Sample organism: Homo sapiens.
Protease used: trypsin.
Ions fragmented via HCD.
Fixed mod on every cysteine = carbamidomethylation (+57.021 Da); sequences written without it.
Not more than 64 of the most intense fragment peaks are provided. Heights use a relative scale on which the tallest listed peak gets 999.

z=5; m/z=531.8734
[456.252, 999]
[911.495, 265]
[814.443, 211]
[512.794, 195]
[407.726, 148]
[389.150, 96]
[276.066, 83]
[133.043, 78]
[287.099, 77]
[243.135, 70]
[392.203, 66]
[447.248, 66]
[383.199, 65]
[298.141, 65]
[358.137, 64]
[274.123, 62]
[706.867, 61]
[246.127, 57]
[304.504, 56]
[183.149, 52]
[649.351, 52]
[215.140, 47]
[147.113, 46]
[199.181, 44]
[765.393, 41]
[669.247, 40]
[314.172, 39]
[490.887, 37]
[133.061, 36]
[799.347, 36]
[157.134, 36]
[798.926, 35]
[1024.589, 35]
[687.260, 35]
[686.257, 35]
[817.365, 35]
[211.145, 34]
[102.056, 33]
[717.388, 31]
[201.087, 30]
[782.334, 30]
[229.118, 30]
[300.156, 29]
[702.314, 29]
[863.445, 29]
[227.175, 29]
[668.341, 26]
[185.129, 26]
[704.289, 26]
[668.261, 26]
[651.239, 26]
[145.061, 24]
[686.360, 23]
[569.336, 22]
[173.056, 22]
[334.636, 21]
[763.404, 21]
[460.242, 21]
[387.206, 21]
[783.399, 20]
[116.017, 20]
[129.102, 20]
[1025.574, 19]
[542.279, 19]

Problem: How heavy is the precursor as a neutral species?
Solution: The neutral mass is 2654.331 Da, from (m/z − 1.00728) × 5.

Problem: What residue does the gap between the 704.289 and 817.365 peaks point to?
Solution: The separation is 113.076, consistent with leucine or isoleucine (L/I) at residue mass 113.084.

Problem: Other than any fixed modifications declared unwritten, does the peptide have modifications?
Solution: No, nothing to report.

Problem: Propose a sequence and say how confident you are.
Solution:
1. DGNASGTTLLEALDCILPPTRPTDK (confidence 0.99)

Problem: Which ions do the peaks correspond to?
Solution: 456.252 (y8++), 911.495 (y8), 814.443 (y7), 512.794 (y9++), 407.726 (y7++), 389.150 (int(LDC)), 276.066 (int(DC)), 133.043 (Imm-C(cam)), 287.099 (b3), 243.135 (int(LE)), 447.248 (y8-H2O++), 358.137 (b4), 274.123 (int(CI)), 706.867 (y12++), 246.127 (int(CI-CO)), 304.504 (y8+++), 183.149 (int(LP-CO)), 649.351 (y11++), 215.140 (int(TL)), 147.113 (y1), 199.181 (int(LL-CO)), 314.172 (int(LEA)), 157.134 (int(AL-CO)), 798.926 (y14++), 1024.589 (y9), 687.260 (b8-NH3), 817.365 (b9), 211.145 (int(LP)), 102.056 (Imm-E), 717.388 (y6), 201.087 (int(EA)), 229.118 (int(LD)), 300.156 (int(ALD)), 863.445 (y15++), 227.175 (int(LL)), 668.341 (int(PTRPTD)), 185.129 (int(AL)), 704.289 (b8), 145.061 (a2), 569.336 (y10++), 173.056 (b2), 763.404 (y13++), 460.242 (y4), 387.206 (int(CIL)), 129.102 (y1-H2O)

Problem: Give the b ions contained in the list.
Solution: b2, b3, b4, b8 and b9.

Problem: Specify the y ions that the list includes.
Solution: y1, y4, y6, y7, y8, y9, y10, y11, y12, y13, y14 and y15.

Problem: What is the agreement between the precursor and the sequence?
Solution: Since the calculated m/z is 531.8717, the error works out to +3.2 ppm.